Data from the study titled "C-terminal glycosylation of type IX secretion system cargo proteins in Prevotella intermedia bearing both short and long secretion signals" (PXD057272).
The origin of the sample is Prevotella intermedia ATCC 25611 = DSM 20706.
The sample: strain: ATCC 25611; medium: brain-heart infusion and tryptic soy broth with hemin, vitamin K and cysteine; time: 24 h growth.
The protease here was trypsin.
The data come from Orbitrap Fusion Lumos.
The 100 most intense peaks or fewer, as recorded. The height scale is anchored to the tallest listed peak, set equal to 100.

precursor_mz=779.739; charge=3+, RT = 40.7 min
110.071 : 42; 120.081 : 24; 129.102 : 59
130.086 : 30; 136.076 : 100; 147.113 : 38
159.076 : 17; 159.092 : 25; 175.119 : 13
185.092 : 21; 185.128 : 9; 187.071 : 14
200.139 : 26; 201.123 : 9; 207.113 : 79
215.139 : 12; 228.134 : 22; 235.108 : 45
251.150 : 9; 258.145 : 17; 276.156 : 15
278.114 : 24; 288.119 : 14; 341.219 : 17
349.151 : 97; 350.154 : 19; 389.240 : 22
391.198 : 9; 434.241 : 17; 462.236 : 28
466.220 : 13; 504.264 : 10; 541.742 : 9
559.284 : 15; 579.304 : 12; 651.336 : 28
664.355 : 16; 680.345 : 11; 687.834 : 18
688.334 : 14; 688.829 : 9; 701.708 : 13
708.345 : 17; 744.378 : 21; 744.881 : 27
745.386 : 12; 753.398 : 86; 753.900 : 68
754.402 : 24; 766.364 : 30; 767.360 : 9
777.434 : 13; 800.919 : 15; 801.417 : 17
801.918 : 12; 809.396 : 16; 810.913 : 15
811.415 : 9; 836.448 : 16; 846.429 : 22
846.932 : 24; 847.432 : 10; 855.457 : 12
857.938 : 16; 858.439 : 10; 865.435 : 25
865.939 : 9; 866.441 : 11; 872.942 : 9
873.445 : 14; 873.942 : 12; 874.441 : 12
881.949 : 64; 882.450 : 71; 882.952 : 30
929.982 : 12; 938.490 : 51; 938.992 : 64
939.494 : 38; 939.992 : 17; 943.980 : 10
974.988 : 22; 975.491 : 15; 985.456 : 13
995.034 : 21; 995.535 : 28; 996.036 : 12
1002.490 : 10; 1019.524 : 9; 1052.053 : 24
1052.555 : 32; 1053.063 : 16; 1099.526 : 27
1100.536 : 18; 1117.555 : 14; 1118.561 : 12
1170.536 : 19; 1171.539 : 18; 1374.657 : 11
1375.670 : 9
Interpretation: AYNLLAADHRLPHVDFDLEK (99%)
Elemental formula: C106H161N29O31
Matched intensity: 76%
Backbone bonds with an ion: 15 of 19
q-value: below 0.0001
Protein match: 4-diphosphocytidyl-2-C-methyl-D-erythritol kinase (ispE, A0A2M8TJ77)
Measured neutral mass: 2336.195 Da
Marked peaks: immonium H = 110.071, immonium F = 120.081, y1-H2O = 129.102, y1-NH3 = 130.086, immonium Y = 136.076, y1 = 147.113, int. AD-CO = 159.076, int. LA = 185.128, int. AD = 187.071, int. NL-CO = 200.139, a2 = 207.113, int. NL = 228.134, b2 = 235.108, y2-H2O = 258.145, y2 = 276.156, int. YN = 278.114, int. NLL = 341.219, b3 = 349.151, b3 M+1 = 350.154, y3 = 389.240, int. YNL = 391.198, a4 = 434.241, b4 = 462.236, y4 = 504.264, y5 = 651.336, y18³⁺ = 701.708, y12-NH3²⁺ = 744.881, y12-NH3²⁺ M+1 = 745.386, y12²⁺ = 753.398, y12²⁺ M+1 = 753.900, y12²⁺ M+2 = 754.402, y6 = 766.364, y13²⁺ = 810.913, y13²⁺ M+1 = 811.415, y14²⁺ = 846.429, y14²⁺ M+1 = 846.932, y14²⁺ M+2 = 847.432, y7 = 865.435, y7 M+1 = 866.441, y15-H2O²⁺ = 872.942, y15-H2O²⁺ M+1 = 873.445, y15-H2O²⁺ M+2 = 873.942, y15-H2O²⁺ M+3 = 874.441, y15²⁺ = 881.949, y15²⁺ M+1 = 882.450, y15²⁺ M+2 = 882.952, y16-NH3²⁺ = 929.982, y16²⁺ = 938.490, y16²⁺ M+1 = 938.992, y16²⁺ M+2 = 939.494, y16²⁺ M+3 = 939.992, b17²⁺ = 974.988, b17²⁺ M+1 = 975.491, y8-NH3 = 985.456, y17²⁺ = 995.034, y17²⁺ M+1 = 995.535, y17²⁺ M+2 = 996.036, y8 = 1002.490, y18²⁺ = 1052.053, y18²⁺ M+1 = 1052.555, y18²⁺ M+2 = 1053.063